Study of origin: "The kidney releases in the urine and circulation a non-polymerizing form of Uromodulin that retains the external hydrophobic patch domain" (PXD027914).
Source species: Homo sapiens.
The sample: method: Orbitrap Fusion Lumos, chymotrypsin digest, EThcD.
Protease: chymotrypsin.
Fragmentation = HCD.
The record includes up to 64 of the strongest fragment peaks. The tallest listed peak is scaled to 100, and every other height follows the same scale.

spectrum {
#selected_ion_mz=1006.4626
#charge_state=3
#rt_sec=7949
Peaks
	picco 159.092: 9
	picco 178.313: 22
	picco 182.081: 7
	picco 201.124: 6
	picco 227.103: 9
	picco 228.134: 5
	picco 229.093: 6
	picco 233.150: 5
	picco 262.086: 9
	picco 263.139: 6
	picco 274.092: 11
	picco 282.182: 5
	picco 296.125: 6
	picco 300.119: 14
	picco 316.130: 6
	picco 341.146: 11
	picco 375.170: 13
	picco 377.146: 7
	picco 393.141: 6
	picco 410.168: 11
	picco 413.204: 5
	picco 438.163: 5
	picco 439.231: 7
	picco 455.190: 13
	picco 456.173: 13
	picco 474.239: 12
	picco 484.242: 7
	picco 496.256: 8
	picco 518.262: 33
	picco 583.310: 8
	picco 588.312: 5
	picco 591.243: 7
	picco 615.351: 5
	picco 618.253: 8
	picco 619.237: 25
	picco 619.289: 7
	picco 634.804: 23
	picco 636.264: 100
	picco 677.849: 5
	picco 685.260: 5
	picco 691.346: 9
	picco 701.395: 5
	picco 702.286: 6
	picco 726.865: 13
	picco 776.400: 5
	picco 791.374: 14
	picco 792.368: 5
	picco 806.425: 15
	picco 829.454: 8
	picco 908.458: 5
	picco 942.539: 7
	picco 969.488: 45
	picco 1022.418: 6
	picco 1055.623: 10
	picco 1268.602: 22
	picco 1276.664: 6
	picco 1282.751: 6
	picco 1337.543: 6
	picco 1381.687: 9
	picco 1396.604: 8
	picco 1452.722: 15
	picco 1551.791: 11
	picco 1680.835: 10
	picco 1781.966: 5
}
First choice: TC[+57.0215]LVKGFYPSDIAVEWESNGQPENNY [firm, 99%]
Modifications: carbamidomethylation on C2 | Chemical formula: C134H193N33O45S | Calculated monoisotopic mass: 3016.3549 Da | Cleavages seen: 15 of 25 | Precursor neutral mass: 3016.366 Da | Residues the ladder does not order: T1-C2, K5-F7, P9-D11, W16-E17, S18-Q21, P22-E23
Peaks accounted for: 159.092: Imm-W; 182.081: y1; 227.103: internal PE; 229.093: internal NN; 262.086: b2; 296.125: y2; 300.119: internal PSD; 316.130: internal EW; 341.146: internal PEN; 375.170: b3; 393.141: y3-NH3; 410.168: y3; 413.204: internal PSDI; 455.190: internal PENN; 474.239: b4; 484.242: internal PSDIA; 496.256: internal KGFY; 583.310: internal PSDIAV; 618.253: y5-H2O; 619.237: y5-NH3; 634.804: b11(2+); 636.264: y5; 691.346: b12(2+); 726.865: b13(2+); 776.400: b14(2+); 806.425: b7; 969.488: b8; 1022.418: y9; 1268.602: b11; 1337.543: y11; 1381.687: b12; 1452.722: b13; 1551.791: b14; 1680.835: b15
Probable co-eluting peptide: NLTTDNANILLQIDNARL [z=2] - 228.134: b2; 588.312: y5; 701.395: y6; 829.454: y7; 942.539: y8; 1055.623: y9; 1282.751: y11